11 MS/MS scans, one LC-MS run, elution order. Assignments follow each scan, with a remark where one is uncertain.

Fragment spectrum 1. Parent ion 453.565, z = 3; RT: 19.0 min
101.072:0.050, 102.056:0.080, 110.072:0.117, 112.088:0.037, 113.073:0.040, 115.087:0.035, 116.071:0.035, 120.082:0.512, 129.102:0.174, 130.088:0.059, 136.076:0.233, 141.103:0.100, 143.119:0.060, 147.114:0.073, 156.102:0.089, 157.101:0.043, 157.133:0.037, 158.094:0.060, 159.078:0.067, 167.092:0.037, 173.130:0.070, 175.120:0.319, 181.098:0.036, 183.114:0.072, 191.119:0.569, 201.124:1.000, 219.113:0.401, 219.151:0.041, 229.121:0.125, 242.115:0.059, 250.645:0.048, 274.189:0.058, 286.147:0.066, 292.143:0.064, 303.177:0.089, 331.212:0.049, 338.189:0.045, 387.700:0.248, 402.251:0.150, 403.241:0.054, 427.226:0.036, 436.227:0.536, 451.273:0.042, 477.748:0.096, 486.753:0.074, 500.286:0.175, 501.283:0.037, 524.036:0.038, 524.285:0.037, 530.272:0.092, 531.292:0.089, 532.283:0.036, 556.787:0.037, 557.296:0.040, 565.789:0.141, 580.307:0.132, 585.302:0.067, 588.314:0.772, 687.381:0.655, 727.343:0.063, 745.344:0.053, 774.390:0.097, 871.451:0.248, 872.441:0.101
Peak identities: y1 (175.12), y2 (338.19), y3 (451.27), y4 (580.31), y5 (774.39), y5(2+) (387.70), y6 (871.45), y6(2+) (436.23), y7(2+) (486.75), y8(2+) (530.27), y9(2+) (565.79), b2 (229.12), b6 (585.30), y1-NH3 (158.09), y6-H2O(2+) (427.23), y7-H2O(2+) (477.75), y9-H2O(2+) (556.79), a2 (201.12), a6 (557.30), internal AS (159.08), internal PH(cam) (292.14), immonium E (102.06), immonium H (110.07), immonium R-NH3 (112.09), immonium Y (136.08)
Best hit: DIASTPH(cam)ELYR, 75%

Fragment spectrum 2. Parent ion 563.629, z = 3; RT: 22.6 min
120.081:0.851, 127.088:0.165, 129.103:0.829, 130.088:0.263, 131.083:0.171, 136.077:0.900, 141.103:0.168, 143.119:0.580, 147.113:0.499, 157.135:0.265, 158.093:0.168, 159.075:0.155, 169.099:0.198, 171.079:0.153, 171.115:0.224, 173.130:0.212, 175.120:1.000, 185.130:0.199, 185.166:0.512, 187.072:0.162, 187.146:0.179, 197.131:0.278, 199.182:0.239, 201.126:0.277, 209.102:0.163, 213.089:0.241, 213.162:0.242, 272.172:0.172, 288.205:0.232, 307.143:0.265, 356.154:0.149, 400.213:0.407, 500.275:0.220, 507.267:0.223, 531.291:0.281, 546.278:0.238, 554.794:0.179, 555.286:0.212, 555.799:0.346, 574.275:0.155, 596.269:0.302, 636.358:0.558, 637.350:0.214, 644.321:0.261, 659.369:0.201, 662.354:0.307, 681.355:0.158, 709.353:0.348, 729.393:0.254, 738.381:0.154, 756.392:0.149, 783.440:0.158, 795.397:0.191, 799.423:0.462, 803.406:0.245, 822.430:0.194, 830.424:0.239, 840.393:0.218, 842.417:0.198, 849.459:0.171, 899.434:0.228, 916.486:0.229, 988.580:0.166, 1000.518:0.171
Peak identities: y1 (175.12), y4 (507.27), y5 (644.32), y7 (830.42), y9 (1000.52), y14(2+) (709.35), b2 (171.12), y1-NH3 (158.09), a2 (143.12), immonium F (120.08)
Best hit: GITM(ox)GGGVGLSVHGQFR, 70%

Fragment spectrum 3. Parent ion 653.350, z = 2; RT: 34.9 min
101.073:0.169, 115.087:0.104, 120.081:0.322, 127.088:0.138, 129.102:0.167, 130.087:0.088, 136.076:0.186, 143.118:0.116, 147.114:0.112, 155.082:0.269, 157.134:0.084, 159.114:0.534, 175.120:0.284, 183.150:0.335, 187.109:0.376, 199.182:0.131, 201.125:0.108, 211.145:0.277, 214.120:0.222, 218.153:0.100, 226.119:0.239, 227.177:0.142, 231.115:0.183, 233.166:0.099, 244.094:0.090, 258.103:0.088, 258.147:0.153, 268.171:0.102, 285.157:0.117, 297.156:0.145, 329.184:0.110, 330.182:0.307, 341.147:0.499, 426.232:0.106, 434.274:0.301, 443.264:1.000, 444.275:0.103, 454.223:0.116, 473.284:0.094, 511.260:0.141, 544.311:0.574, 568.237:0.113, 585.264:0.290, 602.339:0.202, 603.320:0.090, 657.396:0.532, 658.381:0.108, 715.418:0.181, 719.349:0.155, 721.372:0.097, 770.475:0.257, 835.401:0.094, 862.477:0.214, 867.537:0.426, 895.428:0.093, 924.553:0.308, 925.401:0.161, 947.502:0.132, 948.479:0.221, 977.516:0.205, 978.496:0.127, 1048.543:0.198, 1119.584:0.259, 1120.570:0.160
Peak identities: y1 (175.12), y4 (473.28), y5 (602.34), y6 (715.42), y7 (862.48), y8 (977.52), y9 (1048.54), y10 (1119.58), b2 (187.11), b3 (258.15), b4 (329.18), a2 (159.11), immonium Q (101.07), immonium F (120.08)
Best hit: SVAADFIQ(deam)QGIR, 95%
Share of listed intensity explained: 25%
Bond coverage: 8 of 11
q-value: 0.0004
Species: Homo sapiens

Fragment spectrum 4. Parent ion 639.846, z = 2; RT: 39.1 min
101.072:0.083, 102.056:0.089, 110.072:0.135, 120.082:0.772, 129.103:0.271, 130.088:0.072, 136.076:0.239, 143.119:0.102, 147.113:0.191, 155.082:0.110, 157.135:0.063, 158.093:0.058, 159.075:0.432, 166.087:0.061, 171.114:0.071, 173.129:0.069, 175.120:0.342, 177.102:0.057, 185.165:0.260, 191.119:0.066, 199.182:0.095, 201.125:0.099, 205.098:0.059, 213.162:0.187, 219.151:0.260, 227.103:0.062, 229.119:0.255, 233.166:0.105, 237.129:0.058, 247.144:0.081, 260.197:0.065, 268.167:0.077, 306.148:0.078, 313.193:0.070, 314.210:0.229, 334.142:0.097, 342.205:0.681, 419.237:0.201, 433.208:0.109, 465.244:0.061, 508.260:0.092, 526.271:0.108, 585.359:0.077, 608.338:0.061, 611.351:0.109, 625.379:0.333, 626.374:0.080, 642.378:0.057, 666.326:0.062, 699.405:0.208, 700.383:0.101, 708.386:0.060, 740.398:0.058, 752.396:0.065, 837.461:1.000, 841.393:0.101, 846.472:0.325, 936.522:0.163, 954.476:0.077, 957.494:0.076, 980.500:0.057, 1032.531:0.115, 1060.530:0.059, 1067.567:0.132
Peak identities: y1 (147.11), y2 (260.20), y5 (585.36), y6 (642.38), y7 (699.41), y8 (846.47), y9 (1032.53), b2 (247.14), b3 (433.21), y1-H2O (129.10), y1-NH3 (130.09), y9-NH3(2+) (508.26), a2 (219.15), internal EVL (342.21), immonium E (102.06), immonium F (120.08)
Best hit: VFE(cam)FGGPEVLK, 80%; (cam)-VFEFGGPEVLK, 10%
Species: Homo sapiens

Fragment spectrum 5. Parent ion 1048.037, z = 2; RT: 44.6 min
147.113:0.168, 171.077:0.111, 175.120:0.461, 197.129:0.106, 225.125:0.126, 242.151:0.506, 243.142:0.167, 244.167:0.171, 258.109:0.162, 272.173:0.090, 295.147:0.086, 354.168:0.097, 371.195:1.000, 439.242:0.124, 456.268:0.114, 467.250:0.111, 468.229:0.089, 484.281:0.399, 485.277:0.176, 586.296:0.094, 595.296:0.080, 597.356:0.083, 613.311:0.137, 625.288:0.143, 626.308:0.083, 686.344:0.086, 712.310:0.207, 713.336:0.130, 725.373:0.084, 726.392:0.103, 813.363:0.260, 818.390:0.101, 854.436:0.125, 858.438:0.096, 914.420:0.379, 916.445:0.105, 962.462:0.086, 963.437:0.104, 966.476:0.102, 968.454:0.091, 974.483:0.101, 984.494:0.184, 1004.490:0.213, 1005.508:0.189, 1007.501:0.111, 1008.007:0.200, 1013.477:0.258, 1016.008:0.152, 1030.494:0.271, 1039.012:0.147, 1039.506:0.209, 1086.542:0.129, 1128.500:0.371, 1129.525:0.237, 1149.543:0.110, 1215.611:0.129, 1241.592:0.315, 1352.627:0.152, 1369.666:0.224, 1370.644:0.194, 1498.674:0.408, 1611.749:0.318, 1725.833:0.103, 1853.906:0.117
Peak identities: y1 (147.11), y4 (625.29), y5 (712.31), y6 (813.36), y7 (914.42), y8 (1013.48), y9 (1128.50), y10 (1241.59), y11 (1369.67), y12 (1498.67), y13 (1611.75), y15 (1853.91), b2 (242.15), b3 (371.20), b4 (484.28), b5 (597.36), b6 (726.39), y11-NH3 (1352.63), y14-NH3(2+) (854.44), b2-NH3 (225.13), b3-NH3 (354.17), b4-NH3 (467.25), parent-H2O(2+) (1039.01), parent-NH3(2+) (1039.51), internal QE (258.11)
Best hit: IQEIIEQLDVTTSEYE(cam)K, 35%; IQEIIEQLDVTTSE(cam)YEK, 35%

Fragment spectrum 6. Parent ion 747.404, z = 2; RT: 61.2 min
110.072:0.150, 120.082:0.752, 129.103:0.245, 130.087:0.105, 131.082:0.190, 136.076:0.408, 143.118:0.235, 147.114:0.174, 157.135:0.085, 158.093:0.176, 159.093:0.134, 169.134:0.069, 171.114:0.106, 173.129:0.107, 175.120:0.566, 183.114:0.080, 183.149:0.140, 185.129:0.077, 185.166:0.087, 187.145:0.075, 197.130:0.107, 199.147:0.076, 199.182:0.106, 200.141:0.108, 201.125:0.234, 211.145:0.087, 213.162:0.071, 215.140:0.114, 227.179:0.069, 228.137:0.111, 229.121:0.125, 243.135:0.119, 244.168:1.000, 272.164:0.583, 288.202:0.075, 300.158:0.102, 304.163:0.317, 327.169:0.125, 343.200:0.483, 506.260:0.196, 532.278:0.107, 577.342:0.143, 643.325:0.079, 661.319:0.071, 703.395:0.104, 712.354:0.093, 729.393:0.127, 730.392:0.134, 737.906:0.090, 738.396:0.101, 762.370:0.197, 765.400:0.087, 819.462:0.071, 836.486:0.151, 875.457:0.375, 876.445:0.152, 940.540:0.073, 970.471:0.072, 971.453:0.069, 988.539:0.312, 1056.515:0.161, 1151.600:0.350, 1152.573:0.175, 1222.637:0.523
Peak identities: y1 (175.12), y2 (304.16), y4 (532.28), y5 (661.32), y6 (762.37), y7 (875.46), y8 (988.54), y9 (1151.60), y10 (1222.64), b2 (272.16), b3 (343.20), b4 (506.26), y1-NH3 (158.09), a1 (131.08), a2 (244.17), parent-H2O(2+) (738.40), internal LA-CO (157.14), internal LA (185.13), internal IT-CO (187.15), internal IT-H2O (197.13), internal II-CO (199.18), internal LD-CO (201.13), internal IT (215.14), internal II (227.18), internal LD (229.12), internal EL (243.14), immonium Y (136.08)
Best hit: (cam)-TLAYIITELDER, 60%

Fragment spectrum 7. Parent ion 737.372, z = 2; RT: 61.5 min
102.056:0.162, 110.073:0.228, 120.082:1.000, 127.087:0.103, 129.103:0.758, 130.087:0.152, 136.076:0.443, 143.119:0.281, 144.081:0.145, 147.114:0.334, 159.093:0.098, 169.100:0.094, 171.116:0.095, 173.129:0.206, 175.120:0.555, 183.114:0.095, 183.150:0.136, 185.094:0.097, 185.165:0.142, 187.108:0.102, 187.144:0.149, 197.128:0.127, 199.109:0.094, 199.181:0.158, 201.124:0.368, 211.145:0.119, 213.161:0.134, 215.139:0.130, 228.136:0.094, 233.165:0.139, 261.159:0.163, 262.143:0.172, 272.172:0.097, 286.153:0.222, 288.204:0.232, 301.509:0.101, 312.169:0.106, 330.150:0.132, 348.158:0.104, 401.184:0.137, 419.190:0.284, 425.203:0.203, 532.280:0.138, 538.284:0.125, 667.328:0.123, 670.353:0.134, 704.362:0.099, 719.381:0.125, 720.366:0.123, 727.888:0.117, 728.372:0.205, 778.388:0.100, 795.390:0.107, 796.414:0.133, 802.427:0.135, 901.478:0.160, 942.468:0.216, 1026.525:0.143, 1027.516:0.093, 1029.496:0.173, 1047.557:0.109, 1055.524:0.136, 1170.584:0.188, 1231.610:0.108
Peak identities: y1 (147.11), y2 (262.14), y3 (425.20), y4 (538.28), y5 (667.33), y6 (795.39), y7 (942.47), y8 (1055.52), y9 (1170.58), b3 (419.19), b4 (532.28), y1-H2O (129.10), y1-NH3 (130.09), b2-H2O (286.15), b3-H2O (401.18), parent-H2O(2+) (728.37), immonium E (102.06), immonium F (120.08), immonium Y (136.08)
Best hit: (fo)-FKDIFQEIYDK, 80%; FK(fo)DIFQEIYDK, 5%
Species: Homo sapiens

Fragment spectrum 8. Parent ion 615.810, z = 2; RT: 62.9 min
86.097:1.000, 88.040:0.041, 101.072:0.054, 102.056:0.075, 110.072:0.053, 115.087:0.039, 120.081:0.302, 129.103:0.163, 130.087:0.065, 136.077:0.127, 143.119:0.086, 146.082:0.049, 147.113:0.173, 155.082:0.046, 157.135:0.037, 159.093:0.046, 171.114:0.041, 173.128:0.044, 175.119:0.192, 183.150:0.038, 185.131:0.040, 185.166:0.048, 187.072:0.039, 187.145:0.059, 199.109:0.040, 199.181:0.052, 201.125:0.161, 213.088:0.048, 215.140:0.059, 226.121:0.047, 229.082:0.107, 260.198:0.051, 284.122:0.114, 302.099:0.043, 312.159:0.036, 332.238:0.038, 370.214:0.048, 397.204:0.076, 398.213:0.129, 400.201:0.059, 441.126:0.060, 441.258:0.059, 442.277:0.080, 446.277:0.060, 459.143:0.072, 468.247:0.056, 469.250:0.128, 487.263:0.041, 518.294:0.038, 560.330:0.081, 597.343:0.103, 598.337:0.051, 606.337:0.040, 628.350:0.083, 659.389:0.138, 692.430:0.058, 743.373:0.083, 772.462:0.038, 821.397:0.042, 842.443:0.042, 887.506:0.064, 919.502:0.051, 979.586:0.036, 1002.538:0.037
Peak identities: y1 (147.11), y2 (260.20), y3 (446.28), y4 (560.33), y5 (659.39), y6 (772.46), y7 (887.51), y8 (1002.54), b2 (229.08), b4 (459.14), y1-H2O (129.10), y1-NH3 (130.09), b4-H2O (441.13), internal ADD (302.10), internal VNW (400.20), immonium L/I (86.10), immonium D (88.04), immonium E (102.06), immonium W (159.09)
Best hit: (fo)-EADDIVNWLK, 85%
Share of listed intensity explained: 43%
Bond coverage: 8 of 9
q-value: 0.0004
Species: Homo sapiens

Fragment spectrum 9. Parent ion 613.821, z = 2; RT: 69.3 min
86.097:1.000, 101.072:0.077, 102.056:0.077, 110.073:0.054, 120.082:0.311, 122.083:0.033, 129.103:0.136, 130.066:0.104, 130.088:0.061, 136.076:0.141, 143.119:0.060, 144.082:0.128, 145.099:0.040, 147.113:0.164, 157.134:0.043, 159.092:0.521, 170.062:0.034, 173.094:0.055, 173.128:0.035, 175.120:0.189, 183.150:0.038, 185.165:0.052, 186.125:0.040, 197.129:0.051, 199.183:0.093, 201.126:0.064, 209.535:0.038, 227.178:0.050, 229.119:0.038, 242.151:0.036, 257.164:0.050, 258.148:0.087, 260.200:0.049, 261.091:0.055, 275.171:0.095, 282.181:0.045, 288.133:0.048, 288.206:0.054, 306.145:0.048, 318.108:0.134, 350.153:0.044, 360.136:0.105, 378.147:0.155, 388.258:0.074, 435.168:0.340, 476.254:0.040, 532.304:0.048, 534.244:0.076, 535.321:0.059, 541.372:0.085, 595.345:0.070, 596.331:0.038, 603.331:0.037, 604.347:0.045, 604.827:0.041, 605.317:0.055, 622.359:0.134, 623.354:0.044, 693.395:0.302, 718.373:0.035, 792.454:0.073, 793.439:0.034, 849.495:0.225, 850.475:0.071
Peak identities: y1 (147.11), y2 (275.17), y3 (388.26), y4 (535.32), y5 (622.36), y6 (693.40), y7 (792.45), y8 (849.50), b2 (378.15), b3 (435.17), b4 (534.24), y1-H2O (129.10), y1-NH3 (130.09), y2-H2O (257.16), y2-NH3 (258.15), y5-H2O (604.35), b2-H2O (360.14), a2 (350.15), internal LQ (242.15), internal ASF-H2O (288.13), internal ASF (306.15), internal SFLQ (476.25), immonium L/I (86.10), immonium Q (101.07), immonium F (120.08), immonium Y (136.08), immonium W (159.09)
Best hit: (fo)-YWGVASFLQK, 85%
Share of listed intensity explained: 67%
Bond coverage: 8 of 9
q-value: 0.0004
Species: Homo sapiens

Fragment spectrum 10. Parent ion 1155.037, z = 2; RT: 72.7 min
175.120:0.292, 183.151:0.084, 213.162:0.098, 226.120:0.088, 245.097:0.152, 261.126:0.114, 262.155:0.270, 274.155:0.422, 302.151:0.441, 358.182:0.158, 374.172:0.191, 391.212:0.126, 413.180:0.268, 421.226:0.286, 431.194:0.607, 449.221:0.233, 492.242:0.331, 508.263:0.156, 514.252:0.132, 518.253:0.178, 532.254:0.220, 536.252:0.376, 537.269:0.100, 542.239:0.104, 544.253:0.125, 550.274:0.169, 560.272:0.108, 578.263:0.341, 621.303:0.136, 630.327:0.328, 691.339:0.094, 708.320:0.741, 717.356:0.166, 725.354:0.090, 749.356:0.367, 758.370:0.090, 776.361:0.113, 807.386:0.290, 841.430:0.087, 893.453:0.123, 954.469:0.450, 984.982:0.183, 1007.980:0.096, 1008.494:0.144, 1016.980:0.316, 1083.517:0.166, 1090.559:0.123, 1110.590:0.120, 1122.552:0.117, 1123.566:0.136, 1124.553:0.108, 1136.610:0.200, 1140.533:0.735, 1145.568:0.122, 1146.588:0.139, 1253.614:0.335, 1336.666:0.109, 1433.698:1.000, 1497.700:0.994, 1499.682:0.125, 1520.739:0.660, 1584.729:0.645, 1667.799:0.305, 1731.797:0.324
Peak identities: y1 (175.12), y2 (262.16), y4 (492.24), y6 (708.32), y7 (807.39), y8 (954.47), y9 (1083.52), y10 (1140.53), y11 (1253.61), y13 (1497.70), y13(2+) (749.36), y14 (1584.73), y15 (1731.80), y18(2+) (1016.98), b3 (374.17), b4 (431.19), b5 (578.26), y13-CH4SO (1433.70), y13-CH4SO(2+) (717.36), y14-CH4SO (1520.74), y15-CH4SO (1667.80), y18-CH4SO(2+) (984.98), y18-H2O(2+) (1007.98), b4-H2O (413.18), a5 (550.27), internal PM(ox) (245.10), internal M(ox)L (261.13), internal FPG (302.15), internal PM(ox)L (358.18), internal FPGF (449.22), internal PGFFS (536.25)
Best hit: (fo)-TFPGFFSPM(ox)LGEFVSETESR, 70%; (fo)-TFPGFFSP(ox)MLGEFVSETESR, 15%
Species: Homo sapiens

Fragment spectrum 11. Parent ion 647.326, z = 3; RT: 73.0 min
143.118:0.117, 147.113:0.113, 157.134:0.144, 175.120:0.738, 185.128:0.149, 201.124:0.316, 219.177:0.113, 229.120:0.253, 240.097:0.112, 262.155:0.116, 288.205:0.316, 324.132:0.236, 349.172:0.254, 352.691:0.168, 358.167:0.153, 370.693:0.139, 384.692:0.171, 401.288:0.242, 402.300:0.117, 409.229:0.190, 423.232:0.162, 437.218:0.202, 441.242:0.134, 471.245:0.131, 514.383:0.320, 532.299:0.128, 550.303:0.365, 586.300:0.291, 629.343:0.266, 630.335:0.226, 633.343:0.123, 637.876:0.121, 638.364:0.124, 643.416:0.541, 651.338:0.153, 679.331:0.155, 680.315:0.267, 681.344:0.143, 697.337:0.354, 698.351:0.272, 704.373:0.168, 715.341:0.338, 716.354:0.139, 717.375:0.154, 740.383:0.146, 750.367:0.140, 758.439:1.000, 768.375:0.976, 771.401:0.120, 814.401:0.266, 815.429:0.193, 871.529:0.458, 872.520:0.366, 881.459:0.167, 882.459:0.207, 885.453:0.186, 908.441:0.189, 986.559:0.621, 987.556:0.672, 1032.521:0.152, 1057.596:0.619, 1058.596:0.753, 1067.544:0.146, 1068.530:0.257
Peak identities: y1 (175.12), y3 (423.23), y4 (586.30), y5 (715.34), y5(2+) (358.17), y6 (814.40), y7 (885.45), y8 (1032.52), b6 (680.32), b8 (908.44), y5-H2O (697.34), y5-H2O(2+) (349.17), b2-H2O (240.10), internal PPDLVE (651.34)
Best hit: QQ(deam)PPDLVEFAVEYFTR, 55%; Q(deam)QPPDLVEFAVEYFTR, 40%
Species: Homo sapiens

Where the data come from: The sample under study is from Homo sapiens. Proteolysis: trypsin. For these measurements the instrument was Q Exactive HF and fragmentation was done by HCD.